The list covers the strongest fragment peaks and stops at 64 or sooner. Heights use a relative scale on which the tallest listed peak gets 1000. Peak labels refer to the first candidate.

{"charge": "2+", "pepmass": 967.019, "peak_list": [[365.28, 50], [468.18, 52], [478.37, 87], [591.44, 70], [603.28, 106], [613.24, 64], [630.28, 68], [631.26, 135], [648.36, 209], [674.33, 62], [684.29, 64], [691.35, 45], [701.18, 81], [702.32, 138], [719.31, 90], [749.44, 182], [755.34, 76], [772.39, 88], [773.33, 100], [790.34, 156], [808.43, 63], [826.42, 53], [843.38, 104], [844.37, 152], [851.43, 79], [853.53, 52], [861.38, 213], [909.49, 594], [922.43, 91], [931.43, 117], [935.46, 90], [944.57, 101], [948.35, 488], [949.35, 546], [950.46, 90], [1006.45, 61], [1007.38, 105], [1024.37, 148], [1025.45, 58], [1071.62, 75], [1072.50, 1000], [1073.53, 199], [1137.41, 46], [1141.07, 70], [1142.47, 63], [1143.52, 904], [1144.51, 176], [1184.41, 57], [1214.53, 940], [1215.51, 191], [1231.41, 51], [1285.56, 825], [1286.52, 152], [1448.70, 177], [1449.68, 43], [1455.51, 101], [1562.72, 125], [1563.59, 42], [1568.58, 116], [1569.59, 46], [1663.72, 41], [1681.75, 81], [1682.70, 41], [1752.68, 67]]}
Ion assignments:
| m/z | ion |
|---|---|
| 365.28 | y3 |
| 478.37 | y4 |
| 591.44 | y5 |
| 648.36 | y6 |
| 749.44 | y7 |
| 909.49 | y8 |
| 1072.50 | y9 |
| 1143.52 | y10 |
| 1214.53 | y11 |
| 1285.56 | y12 |
| 1448.70 | y13 |
| 1562.72 | y14 |
| 719.31 | b7 |
| 790.34 | b8 |
| 861.38 | b9 |
| 1024.37 | b10 |
| 1184.41 | b11 |
| 1455.51 | b14 |
| 1568.58 | b15 |
| 1681.75 | b16 |
| 1752.68 | b17 |
| 468.18 | b5-17 |
| 630.28 | b6-18 |
| 631.26 | b6-17 |
| 701.18 | b7-18 |
| 702.32 | b7-17 |
| 772.39 | b8-18 |
| 773.33 | b8-17 |
| 843.38 | b9-18 |
| 844.37 | b9-17 |
| 1006.45 | b10-18 |
| 1007.38 | b10-17 |
| 691.35 | a7 |
| 1025.45 | b10 iso1 |
| 1073.53 | y9 iso1 |
| 1144.51 | y10 iso1 |
| 1215.51 | y11 iso1 |
| 1286.52 | y12 iso1 |
| 1449.68 | y13 iso1 |
| 1563.59 | y14 iso1 |
| 1569.59 | b15 iso1 |
| 1682.70 | b16 iso1 |
Suggested sequence: VGLTNYAAAYC(+57.02)TGLLLAR(+6.02)
Probability: 0.99
Elemental formula: C80[13C]6H139N23O25S; Cleavages seen: 14 of 17; Protein match: Large ribosomal subunit protein uL18 (RPL5, P46777); Protein's organism: Homo sapiens; Order taken from the database: V1-T4

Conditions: The sample originates from Homo sapiens. Experimental condition: strain: 293T; material: cell lysate; extract: streptavidin affinity purification. Protease for the digest: trypsin. Acquired on LTQ Orbitrap Velos. Fragment m/z values are accurate only to about 0.5.